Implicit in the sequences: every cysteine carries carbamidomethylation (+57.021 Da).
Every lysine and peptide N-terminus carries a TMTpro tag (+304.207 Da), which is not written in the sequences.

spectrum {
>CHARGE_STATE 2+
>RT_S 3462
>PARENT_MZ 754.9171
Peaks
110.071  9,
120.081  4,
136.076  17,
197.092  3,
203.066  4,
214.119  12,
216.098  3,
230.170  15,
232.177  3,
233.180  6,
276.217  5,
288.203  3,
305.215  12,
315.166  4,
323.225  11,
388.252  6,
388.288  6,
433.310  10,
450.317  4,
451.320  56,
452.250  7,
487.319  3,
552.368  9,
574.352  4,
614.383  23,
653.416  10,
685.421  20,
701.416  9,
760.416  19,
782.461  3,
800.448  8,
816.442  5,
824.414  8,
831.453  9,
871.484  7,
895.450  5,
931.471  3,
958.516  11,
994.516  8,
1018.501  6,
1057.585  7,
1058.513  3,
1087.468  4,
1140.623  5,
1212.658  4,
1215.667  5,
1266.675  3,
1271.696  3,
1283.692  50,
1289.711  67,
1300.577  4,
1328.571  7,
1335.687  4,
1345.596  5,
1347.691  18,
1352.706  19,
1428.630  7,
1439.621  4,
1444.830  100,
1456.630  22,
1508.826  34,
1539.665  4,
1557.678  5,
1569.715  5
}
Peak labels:
  451.320 y1 +K
  614.383 y2 +Y
  685.421 y3 +A
  800.448 y4 +D
  871.484 y5 +A
  958.516 y6 +S
  1057.585 y7 +V
  452.250 b1 +M[Oxidation]
  824.414 b5
  895.450 b6 +A
  1058.513 b7 +Y
  433.310 y1-H2O
  487.319 b2-CH4SO
  574.352 b3-CH4SO
  760.416 b5-CH4SO
  831.453 b6-CH4SO
  994.516 b7-CH4SO
  1508.826 prec
  136.076 imm. Y
  305.215 tag ion
Likeliest peptide: M[Oxidation]VSADAYK (very high, 99%)
Calculated mass: 1507.8202 Da
Precursor mass error: -0.3 ppm
Explained intensity: 36%
Bonds covered: 7 of 7
From protein: 2',3'-cyclic-nucleotide 3'-phosphodiesterase (Cnp, P13233)
Location: 80-87
Protein's organism: Rattus norvegicus
Neutral mass: 1507.820 Da

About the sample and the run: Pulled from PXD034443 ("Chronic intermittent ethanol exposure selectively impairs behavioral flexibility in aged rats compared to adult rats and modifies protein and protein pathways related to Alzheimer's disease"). The specimen is from Rattus norvegicus. Experimental condition: material: hippocampus; time: young adult (8 weeks old at start); tmt mix: ethanol gavage and water gavage rats; fraction: 7. The peptides result from digestion with trypsin. The mass spectrometer used for acquisition was Q Exactive HF.